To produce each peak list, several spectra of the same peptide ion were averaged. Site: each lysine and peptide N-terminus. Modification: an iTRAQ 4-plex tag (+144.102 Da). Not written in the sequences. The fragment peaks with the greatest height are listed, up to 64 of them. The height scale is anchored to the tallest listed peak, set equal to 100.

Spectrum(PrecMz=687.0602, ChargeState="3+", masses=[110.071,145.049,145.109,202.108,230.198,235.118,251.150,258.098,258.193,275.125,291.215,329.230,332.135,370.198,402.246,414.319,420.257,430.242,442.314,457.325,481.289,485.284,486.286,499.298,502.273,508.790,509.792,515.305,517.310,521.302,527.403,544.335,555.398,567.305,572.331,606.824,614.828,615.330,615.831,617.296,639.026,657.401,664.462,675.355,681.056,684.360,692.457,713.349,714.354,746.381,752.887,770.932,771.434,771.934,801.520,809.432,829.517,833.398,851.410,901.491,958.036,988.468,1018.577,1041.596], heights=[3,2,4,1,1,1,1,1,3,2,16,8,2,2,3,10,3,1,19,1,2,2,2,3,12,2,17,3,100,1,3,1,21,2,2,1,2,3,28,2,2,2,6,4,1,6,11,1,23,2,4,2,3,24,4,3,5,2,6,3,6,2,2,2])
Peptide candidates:
- LAIIHHPDKGGDPEK | 99%
Modifications: only the fixed ones; Formula: C84[13C]9H151N24[15N]3O25; Stretches of unproven order: G10-D12
Fragment matches: 517.31 [y3], 615.83 [y9(2+)], 771.93 [b12(2+)], 714.35 [PDKGGD internal], 555.40 [b4], 442.31 [b3], 509.79 [y7(2+)], 291.22 [y1], 502.27 [DKGG internal], 692.46 [b5], 414.32 [a3], 329.23 [b2], 684.36 [y10(2+)], 664.46 [a5], 829.52 [b6], 145.11 [intact tag], 675.36 [y10-18(2+)], 752.89 [y11(2+)], 801.52 [a6], 527.40 [a4], 420.26 [y2], 258.19 [b1], 402.25 [y2-18], 809.43 [y12(2+)], 901.49 [y14(2+)], 110.07 [immonium H], 499.30 [y3-18], 746.38 [y6], 275.13 [HH internal], 567.31 [y8(2+)], 1041.60 [b8], 657.40 [b9(2+)], 1018.58 [y7], 485.28 [PDK internal], 521.30 [b8(2+)], 681.06 [p-18(3+)], 251.15 [IH internal], 230.20 [a1], 235.12 [HP internal], 606.82 [y9-18(2+)]

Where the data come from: The sample derives from Plasmodium falciparum. Fragmented using HCD.